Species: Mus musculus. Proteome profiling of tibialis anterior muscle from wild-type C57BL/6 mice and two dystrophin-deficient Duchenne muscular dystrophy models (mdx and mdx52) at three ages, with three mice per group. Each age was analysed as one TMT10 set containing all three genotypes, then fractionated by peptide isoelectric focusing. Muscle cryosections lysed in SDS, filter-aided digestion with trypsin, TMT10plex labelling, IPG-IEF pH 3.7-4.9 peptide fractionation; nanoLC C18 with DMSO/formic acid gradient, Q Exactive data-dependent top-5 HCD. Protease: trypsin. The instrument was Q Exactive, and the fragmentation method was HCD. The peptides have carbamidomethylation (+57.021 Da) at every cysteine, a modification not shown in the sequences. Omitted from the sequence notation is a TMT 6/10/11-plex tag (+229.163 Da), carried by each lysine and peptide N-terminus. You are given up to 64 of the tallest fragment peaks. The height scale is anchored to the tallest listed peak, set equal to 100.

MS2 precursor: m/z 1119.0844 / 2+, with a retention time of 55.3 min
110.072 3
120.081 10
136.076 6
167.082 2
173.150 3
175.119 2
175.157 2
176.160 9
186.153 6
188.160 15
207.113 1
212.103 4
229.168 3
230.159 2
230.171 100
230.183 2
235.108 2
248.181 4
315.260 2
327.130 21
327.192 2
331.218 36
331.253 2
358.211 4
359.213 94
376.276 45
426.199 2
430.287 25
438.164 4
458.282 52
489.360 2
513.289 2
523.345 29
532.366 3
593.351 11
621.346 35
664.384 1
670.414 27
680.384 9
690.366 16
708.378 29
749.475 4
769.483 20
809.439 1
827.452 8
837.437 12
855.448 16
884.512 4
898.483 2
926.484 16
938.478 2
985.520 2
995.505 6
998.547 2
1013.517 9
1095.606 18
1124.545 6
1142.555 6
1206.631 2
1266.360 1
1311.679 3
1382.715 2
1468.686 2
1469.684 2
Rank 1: EVYSFASEPNDVFFK
Reliability: secure
Mods: only the fixed ones
Chemical formula: C100[13C]8H155N19[15N]2O30
Precursor mass error: +3.8 ppm
Intensity explained: 89%
Bonds covered: 14 of 14
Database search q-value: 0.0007
Source protein: Collagen alpha-3(VI) chain (Col6a3, E9PWQ3)
Position in protein: 2779-2793
Protein's organism: Mus musculus
Observed mass: 2236.154 Da
Order not shown by the fragments: none
Explained peaks: 230.171 (tag ion), 359.213 (b1), 458.282 (b2), 376.276 (y1), 331.218 (a1), 621.346 (b3), 523.345 (y2), 708.378 (b4), 670.414 (y3), 430.287 (a2), 327.130 (internal PND), 769.483 (y4), 1095.606 (y7), 926.484 (b6), 855.448 (b5), 690.366 (b4-18), 837.437 (b5-18), 593.351 (a3), 120.081 (F immonium), 680.384 (a4), 1013.517 (b7), 827.452 (a5), 995.505 (b7-18), 136.076 (Y immonium), 1124.545 (b8-18), 1142.555 (b8), 884.512 (y5), 212.103 (internal PN), 1311.679 (y9), 235.108 (internal SF), 426.199 (internal PNDV), 985.520 (a7), 1469.684 (b11 13C), 898.483 (a6), 1468.686 (b11), 998.547 (y6), 1206.631 (y8-18), 1382.715 (y10), 207.113 (internal SF-28)